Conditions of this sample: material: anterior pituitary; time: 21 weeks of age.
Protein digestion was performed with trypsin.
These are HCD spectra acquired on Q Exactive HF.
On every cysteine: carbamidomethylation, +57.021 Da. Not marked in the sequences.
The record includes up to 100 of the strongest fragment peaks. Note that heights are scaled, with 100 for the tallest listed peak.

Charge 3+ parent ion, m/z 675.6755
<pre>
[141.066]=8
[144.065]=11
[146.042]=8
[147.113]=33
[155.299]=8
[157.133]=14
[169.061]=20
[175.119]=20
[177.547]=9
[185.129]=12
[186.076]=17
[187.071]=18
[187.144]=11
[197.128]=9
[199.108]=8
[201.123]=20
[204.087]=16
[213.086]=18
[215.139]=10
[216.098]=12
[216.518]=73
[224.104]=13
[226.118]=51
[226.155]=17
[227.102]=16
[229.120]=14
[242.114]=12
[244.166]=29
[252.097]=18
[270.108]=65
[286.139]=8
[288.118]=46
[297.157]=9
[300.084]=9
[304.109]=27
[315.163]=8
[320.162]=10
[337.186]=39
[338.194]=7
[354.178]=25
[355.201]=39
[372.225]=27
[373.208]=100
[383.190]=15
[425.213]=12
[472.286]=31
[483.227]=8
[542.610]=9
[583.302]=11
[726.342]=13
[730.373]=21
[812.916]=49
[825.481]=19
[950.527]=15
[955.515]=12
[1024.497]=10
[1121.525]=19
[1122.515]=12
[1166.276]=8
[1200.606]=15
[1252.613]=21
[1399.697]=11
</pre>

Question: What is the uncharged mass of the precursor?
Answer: In daltons, 2024.005, from (m/z − 1.00728) × 3.

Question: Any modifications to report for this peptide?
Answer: Nope.

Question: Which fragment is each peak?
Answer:
147.113: y1
169.061: b2-H2O
187.071: b2
270.108: b3-H2O
288.118: b3
354.178: internal PQQ
355.201: y3-H2O
373.208: y3
383.190: b4-H2O
425.213: internal PQQA
583.302: y5-H2O
730.373: y6
812.916: y15++
955.515: y8
1200.606: y11
1399.697: y13

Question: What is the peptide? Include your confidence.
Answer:
1. EGTLPQQAASSPKEEVPEK (confidence 0.98)

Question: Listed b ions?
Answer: b2 and b3.

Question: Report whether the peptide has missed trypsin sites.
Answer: Yes, 1: after K13.